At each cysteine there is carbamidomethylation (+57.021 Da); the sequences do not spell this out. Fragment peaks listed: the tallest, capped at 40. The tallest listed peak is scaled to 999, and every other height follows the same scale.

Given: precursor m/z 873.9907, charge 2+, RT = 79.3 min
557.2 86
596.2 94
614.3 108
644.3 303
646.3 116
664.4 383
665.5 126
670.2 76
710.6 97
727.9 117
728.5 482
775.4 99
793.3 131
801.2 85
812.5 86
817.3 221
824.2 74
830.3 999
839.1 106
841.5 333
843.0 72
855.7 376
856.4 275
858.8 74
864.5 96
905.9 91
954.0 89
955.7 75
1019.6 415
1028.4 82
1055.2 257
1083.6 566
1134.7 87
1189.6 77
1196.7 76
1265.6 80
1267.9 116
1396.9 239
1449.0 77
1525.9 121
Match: SK[Label:13C(6)]EEALELINGYIQK[Label:13C(6)]
How sure: high
Other candidates: none
Mods: a heavy SILAC label on K2 and a heavy SILAC label on K15
Precursor mass error: +3.8 ppm
Explained intensity: 61%
Backbone bonds with an ion: 11 of 14
From protein: Peptidyl-prolyl cis-trans isomerase NIMA-interacting 1 (Pin1, Q9QUR7)
Position in protein: 83-97
Organism: Mus musculus
Stretches of unproven order: Y12-K15
Peak annotations: y4 = 557.2, y5 = 614.3, y6 = 728.5, y7 = 841.5, y9 = 1083.6, y10 = 1196.7, y11 = 1267.9, y12 = 1396.9, y13 = 1525.9, y14++ = 830.3, b6 = 664.4, b7 = 793.3, b9 = 1019.6, b6-H2O = 646.3, b7-H2O = 775.4, b13-H2O = 1449.0, y5-H2O or b11++ = 596.2, b6 13C = 665.5

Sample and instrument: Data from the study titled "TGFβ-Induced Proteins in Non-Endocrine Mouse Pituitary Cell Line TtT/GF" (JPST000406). The origin of the sample is Mus musculus. Conditions of this sample: strain: TtT/GF; material: cultured cells; silac mix: vehicle (light) and SB431542 TGFβ receptor I inhibitor (heavy); fraction: fraction 5. Protease: trypsin. Which instrument? LTQ Orbitrap. Fragment m/z values are accurate only to about 0.5.